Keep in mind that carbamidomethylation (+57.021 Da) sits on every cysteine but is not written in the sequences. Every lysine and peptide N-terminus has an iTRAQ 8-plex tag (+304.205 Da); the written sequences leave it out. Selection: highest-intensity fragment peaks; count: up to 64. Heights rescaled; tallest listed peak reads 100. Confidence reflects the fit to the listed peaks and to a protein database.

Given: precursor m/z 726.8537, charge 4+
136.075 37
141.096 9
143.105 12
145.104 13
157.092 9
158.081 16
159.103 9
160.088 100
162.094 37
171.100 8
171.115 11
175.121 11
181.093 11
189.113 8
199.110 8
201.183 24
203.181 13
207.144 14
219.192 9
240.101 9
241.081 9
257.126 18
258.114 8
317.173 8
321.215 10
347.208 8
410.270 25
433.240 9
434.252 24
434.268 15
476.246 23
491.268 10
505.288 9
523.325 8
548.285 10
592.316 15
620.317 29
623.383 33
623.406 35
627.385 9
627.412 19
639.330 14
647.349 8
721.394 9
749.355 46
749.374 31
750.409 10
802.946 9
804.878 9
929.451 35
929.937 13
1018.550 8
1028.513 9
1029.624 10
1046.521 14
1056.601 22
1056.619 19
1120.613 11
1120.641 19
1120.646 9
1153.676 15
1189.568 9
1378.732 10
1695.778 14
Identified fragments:
y1: 175.121
y3: 347.208
y4: 476.246
y7: 1120.613
y9: 1378.732
y11++: 804.878
y12: 1695.778
y13++: 929.937
b1: 434.252
b2: 491.268
b3: 620.317
b4: 749.355
b7: 1046.521
b6-H2O: 929.451
b7-H2O: 1028.513
a3: 592.316
imm(Y): 136.075
Top candidate: EGEEPTVYSDDEEPKDETAR - 99%
PTMs: only the fixed ones | Formula: C108[13C]14H190N30[15N]2O49 | Calculated monoisotopic mass: 2903.3770 Da | Bonds covered: 12 of 19 | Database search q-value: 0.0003 | Protein match: Membrane-associated progesterone receptor component 1 (Pgrmc1, O55022) | Residues: 173-192 | Species: Mus musculus | Precursor neutral mass: 2903.386 Da

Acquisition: Sample: Mus musculus. Sample conditions: material: cultured fibroblast cells; time: 24 h treatment; medium: DMEM with 10% fetal bovine serum; mixed in run: normal NIH-3T3 and Ras-transformed NIH-3T3 cells treated with vehicle (DMSO), geldanamycin, PU-H71 or pochoxime A. Cleavage enzyme: trypsin. Analysis was carried out on TripleTOF 5600.